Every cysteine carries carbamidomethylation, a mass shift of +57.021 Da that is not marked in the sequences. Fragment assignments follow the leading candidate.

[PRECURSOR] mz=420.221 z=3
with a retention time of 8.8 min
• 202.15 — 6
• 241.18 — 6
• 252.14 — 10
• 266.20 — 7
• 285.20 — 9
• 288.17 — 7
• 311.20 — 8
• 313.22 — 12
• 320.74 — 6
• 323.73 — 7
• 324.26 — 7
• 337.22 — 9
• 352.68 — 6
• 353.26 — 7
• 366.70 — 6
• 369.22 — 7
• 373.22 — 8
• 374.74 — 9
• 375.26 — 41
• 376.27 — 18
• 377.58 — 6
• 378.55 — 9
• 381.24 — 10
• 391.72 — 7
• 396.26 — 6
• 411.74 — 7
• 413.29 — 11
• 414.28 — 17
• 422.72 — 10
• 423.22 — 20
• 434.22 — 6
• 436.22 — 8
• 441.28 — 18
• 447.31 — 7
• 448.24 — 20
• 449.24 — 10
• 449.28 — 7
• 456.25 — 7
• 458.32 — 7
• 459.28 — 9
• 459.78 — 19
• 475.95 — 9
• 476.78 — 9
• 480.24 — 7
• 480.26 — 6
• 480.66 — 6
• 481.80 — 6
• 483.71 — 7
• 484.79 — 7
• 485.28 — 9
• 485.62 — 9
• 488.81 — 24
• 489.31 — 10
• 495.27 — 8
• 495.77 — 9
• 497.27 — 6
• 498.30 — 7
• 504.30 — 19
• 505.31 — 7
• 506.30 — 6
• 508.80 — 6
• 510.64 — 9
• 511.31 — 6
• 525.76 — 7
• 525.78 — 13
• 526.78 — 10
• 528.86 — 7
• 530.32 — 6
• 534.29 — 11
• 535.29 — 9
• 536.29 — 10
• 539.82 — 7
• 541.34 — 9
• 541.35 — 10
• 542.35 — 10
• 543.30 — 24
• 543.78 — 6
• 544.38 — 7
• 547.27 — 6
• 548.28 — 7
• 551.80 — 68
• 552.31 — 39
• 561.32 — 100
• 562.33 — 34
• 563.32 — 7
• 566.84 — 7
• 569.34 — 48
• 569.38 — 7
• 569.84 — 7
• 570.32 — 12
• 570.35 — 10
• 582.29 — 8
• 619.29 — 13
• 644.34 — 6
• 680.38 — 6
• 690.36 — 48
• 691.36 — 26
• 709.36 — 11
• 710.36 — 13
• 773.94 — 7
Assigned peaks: y2 +RL = 288.17, y3 +S = 375.26, y4 +E = 504.30, y5 +G = 561.32, y6 +E = 690.36, y9(2+) +RQQ = 551.80, b3 +GVR = 313.22, b4 +Q = 441.28, b5 +Q = 569.34, b4-H2O = 423.22, a4 = 413.29, a3 or b5(2+) = 285.20, precursor-H2O(3+) = 414.28, y4 iso1 = 505.31, y5 iso1 = 562.33, y6 iso1 = 691.36
Call: GVRQQEGESRL
Match confidence: 99%
Chemical formula: C50H87N19O19
Theoretical neutral mass: 1257.6426 Da
Share of listed intensity explained: 39%
Bonds covered: 8 of 10
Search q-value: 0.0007
Organism: Homo sapiens
Neutral mass: 1257.641 Da
Specificity: one end was not made by the enzyme
Stretches of unproven order: G1-V2, R10-L11

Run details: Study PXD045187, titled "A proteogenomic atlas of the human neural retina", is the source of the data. Sample species: Homo sapiens. The sample: material: neural retina; clinical group: healthy (no visual impairment). Cleaved with chymotrypsin. The instrument was timsTOF Pro 2. Fragment tolerance: 0.5 m/z.